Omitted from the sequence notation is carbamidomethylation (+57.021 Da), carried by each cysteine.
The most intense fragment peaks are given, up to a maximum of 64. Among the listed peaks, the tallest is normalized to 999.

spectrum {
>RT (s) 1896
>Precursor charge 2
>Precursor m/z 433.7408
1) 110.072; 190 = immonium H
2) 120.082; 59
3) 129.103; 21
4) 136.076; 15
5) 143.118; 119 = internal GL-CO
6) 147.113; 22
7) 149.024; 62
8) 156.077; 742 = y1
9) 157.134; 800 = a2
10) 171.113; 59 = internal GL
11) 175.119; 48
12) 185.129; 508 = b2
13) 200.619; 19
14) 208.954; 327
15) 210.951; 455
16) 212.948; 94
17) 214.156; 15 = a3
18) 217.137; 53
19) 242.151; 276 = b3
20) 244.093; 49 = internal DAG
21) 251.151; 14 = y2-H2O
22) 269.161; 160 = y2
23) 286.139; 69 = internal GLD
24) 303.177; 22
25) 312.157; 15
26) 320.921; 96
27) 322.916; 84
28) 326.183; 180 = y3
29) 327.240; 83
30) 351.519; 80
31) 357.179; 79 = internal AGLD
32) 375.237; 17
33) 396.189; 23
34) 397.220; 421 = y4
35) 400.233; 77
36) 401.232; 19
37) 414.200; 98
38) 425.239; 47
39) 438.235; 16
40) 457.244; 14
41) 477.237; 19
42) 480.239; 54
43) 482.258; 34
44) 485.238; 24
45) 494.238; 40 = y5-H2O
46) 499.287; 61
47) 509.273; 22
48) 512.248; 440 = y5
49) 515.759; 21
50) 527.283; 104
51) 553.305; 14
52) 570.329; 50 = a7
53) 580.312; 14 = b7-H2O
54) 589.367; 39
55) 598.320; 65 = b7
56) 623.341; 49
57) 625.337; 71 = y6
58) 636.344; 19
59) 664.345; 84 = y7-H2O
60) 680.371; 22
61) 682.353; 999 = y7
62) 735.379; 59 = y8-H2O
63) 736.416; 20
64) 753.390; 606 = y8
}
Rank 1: LAGLDAGLH
Certainty: 99%
PTMs: none; Monoisotopic mass: 865.4658 Da; Protein: C-type lectin domain family 11 member A (CLEC11A, Q9Y240); Location: 115-123; Taxon: Homo sapiens

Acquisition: Sample: Homo sapiens. Frag. method: HCD.